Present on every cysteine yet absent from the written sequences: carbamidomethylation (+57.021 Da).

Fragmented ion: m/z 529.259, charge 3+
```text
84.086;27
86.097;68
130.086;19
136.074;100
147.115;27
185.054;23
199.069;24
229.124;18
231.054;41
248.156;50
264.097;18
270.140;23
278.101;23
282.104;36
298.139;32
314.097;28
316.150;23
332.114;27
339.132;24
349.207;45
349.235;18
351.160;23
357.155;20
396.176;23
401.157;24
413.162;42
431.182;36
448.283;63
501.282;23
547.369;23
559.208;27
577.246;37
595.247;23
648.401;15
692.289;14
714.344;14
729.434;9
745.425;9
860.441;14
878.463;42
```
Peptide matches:
1) ESTGGYIDDTVVTTK [99%]
Formula: C67H108N16O28
Matched intensity: 49%
Neutral mass: 1584.755 Da
Interpreted peaks:
86.097 → imm(L/I)
130.086 → y1-NH3
136.074 → imm(Y)
147.115 → y1
199.069 → b2-H2O
229.124 → internal ID
248.156 → y2
332.114 → internal DDT
349.207 → y3
431.182 → internal DDTV
448.283 → y4
595.247 → b6
648.401 → y6
745.425 → y7-H2O
860.441 → y8-H2O
878.463 → y8

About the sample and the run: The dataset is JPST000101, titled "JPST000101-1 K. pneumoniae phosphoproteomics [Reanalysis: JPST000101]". Species of origin: Klebsiella pneumoniae. Conditions of this sample: extract: phosphopeptide enrichment. The protein sample was treated with trypsin for digestion. Mass spectrometer: TripleTOF 5600.